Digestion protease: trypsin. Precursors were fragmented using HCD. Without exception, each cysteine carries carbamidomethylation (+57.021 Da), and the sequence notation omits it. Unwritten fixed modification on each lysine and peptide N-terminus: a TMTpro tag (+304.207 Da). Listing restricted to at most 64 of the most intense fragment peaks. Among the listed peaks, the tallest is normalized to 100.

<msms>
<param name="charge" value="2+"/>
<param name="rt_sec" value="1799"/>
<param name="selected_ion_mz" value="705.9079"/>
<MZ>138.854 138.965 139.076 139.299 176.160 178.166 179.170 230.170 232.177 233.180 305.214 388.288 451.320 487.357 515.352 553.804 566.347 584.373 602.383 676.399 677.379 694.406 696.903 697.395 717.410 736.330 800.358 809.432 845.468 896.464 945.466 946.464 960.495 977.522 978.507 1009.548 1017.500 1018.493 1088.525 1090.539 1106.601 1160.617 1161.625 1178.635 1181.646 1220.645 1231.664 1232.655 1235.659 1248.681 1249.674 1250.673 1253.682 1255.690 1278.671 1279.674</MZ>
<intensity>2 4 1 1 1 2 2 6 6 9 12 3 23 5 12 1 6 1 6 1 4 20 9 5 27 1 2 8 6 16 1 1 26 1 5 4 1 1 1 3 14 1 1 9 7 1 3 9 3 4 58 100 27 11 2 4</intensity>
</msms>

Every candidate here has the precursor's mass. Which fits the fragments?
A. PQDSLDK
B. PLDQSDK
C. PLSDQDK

Candidate C.

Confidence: 99%
Matched peaks: intact tag 305.214, y1+ 451.320, a2+ 487.357, b2+ 515.352, y2+ 566.347, b3-H2O+ 584.373, b3+ 602.383, y3-H2O+ 676.399, y3-NH3+ 677.379, y3+ 694.406, precursor-H2O++ 696.903, precursor-NH3++ 697.395, b4+ 717.410, y4+ 809.432, b5+ 845.468, y5+ 896.464, b6+ 960.495, y6+ 1009.548